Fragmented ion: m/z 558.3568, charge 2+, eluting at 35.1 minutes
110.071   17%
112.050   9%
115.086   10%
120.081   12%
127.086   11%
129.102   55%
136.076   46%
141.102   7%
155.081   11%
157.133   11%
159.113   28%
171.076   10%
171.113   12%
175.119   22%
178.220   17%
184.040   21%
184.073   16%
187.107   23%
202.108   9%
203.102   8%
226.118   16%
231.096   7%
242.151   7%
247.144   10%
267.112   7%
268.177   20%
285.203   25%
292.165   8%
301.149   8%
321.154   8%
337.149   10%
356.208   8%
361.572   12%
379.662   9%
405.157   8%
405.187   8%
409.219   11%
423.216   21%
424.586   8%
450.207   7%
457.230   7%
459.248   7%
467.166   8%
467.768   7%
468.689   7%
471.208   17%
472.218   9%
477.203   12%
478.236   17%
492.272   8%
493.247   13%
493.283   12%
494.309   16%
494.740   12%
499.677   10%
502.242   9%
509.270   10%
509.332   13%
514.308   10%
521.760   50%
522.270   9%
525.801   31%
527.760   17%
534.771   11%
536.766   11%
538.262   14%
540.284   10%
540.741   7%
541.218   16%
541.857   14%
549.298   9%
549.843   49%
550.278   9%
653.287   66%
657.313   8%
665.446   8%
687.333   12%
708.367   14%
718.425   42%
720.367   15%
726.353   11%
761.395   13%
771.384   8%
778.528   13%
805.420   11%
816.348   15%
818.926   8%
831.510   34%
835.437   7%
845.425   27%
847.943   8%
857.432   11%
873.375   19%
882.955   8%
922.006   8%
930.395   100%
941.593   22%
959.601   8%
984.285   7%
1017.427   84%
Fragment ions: 136.076 [imm. Y]; 175.119 [y1]; 268.177 [b2-NH3]; 285.203 [b2]; 321.154 [y2-NH3]; 494.309 [y8++]; 549.843 [precursor-NH3++]; 665.446 [b6]; 718.425 [y6]; 778.528 [b7]; 831.510 [y7]; 941.593 [b8]
Call: KRIPAVIYR - 99%
Chemical formula: C52H90N16O11 | Backbone bonds with an ion: 6 of 8 | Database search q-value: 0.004 | From protein: Phosphatidylinositol-3,5-bisphosphate 3-phosphatase MTMR3 (MTMR3, Q13615) | Location: 216-224 | Taxon: Homo sapiens | Neutral mass: 1114.699 Da | Order taken from the database: P4-V6

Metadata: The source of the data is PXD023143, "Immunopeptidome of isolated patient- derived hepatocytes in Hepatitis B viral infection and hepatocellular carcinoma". The analysed material came from Homo sapiens. Experimental condition: extract: HLA-I bound peptides (immunoprecipitation). Digestion enzyme: none used. Acquisition: HCD on Orbitrap Fusion Lumos.